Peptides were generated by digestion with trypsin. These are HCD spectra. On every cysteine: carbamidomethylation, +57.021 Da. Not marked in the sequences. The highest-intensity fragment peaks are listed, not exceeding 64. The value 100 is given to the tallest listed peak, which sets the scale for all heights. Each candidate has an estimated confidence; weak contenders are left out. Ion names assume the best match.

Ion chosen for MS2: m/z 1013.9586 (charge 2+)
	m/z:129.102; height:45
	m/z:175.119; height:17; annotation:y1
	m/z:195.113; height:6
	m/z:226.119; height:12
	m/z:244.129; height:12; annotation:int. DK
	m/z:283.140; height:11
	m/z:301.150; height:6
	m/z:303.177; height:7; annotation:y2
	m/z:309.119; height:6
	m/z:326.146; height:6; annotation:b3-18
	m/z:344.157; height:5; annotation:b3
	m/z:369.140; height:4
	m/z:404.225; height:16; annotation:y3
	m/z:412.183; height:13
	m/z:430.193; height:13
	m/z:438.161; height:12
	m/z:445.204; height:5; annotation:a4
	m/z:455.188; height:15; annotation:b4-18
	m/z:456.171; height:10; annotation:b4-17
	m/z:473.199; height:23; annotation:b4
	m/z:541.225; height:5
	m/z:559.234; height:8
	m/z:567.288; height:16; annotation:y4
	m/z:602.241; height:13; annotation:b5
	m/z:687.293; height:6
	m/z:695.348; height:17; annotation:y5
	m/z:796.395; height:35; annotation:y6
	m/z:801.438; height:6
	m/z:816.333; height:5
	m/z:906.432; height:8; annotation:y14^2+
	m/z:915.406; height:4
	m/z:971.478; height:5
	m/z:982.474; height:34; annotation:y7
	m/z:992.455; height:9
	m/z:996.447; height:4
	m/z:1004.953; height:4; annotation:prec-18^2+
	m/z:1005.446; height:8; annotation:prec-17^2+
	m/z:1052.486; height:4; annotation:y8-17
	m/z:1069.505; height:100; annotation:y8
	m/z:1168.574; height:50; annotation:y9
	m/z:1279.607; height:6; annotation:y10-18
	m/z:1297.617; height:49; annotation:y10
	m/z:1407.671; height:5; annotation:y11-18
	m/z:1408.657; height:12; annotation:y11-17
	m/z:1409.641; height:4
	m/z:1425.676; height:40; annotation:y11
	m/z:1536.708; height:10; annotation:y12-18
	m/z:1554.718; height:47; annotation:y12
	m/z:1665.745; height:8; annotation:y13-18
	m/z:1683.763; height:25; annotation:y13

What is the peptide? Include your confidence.
[+43.0058]-GDKEEQEVSWTQYTQR (very high)

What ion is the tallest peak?
That's y8 at m/z 1069.505, in other words the last 8 residues (SWTQYTQR), charge 1+.

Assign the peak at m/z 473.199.
Ion b4 is the peak at m/z 473.199: the first 4 residues (GDKE), charge 1+.

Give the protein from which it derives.
Rho GTPase-activating protein 4 (ARHGAP4, P98171), residues 471 to 486.